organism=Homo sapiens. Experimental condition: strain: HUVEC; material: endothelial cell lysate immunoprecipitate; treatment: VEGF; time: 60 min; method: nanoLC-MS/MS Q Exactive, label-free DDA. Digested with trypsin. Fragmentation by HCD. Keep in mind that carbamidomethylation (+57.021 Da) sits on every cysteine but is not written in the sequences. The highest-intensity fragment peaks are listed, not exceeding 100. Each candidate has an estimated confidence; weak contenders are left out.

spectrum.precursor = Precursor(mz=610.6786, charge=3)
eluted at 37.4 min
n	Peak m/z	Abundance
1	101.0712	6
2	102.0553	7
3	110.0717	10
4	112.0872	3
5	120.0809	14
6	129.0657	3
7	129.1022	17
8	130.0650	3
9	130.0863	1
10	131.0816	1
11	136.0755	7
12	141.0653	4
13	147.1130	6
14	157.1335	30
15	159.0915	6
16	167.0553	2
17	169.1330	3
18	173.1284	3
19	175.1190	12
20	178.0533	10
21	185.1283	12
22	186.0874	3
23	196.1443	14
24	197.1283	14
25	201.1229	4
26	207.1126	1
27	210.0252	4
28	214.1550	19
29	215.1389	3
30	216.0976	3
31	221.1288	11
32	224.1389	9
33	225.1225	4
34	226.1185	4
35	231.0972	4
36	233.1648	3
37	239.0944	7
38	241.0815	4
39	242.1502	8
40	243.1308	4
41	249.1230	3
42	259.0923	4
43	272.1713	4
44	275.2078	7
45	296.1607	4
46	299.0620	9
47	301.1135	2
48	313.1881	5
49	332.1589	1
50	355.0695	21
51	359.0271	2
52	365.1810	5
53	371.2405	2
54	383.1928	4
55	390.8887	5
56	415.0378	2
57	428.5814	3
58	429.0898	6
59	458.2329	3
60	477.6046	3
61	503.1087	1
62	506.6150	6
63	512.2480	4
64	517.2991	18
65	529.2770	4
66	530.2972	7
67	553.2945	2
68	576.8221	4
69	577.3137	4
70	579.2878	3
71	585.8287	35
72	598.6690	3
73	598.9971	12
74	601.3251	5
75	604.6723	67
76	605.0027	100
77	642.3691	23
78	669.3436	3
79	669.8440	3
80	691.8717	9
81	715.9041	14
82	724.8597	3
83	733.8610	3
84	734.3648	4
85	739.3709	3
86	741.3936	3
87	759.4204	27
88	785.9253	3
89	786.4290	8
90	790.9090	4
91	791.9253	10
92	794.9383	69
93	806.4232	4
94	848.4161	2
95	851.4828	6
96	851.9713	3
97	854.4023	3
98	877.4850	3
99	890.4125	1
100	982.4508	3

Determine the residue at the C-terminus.
Arginine, i.e. R.

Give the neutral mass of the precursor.
The calculation (m/z − 1.00728) × 3 returns 1829.014 Da.

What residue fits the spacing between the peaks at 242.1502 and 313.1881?
The distance between the peaks is 71.0379, which fits the residue mass of alanine (A), 71.0371.

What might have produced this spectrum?
QLASFLHGNASLLFRR (99%)

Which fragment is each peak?
101.0712 [a1+], 110.0717 [immonium H], 112.0872 [immonium R-NH3], 120.0809 [immonium F], 157.1335 [internal LA-CO], 173.1284 [internal SL-CO], 175.1190 [y1+], 185.1283 [internal LA], 186.0874 [internal NA], 201.1229 [internal SL], 214.1550 [a2+], 224.1389 [b2-H2O+], 225.1225 [b2-NH3+], 242.1502 [b2+], 296.1607 [b3-NH3+], 313.1881 [b3+], 383.1928 [b4-NH3+], 506.6150 [y13+++], 517.2991 [y9++], 529.2770 [b5-H2O+], 530.2972 [y14+++], 576.8221 [y10-H2O++], 577.3137 [y10-NH3++], 585.8287 [y10++], 604.6723 [precursor-H2O+++], 605.0027 [precursor-NH3+++], 642.3691 [y11++], 715.9041 [y12++], 741.3936 [b14-H2O++], 759.4204 [y13++], 786.4290 [y14-NH3++], 794.9383 [y14++], 851.4828 [y15++]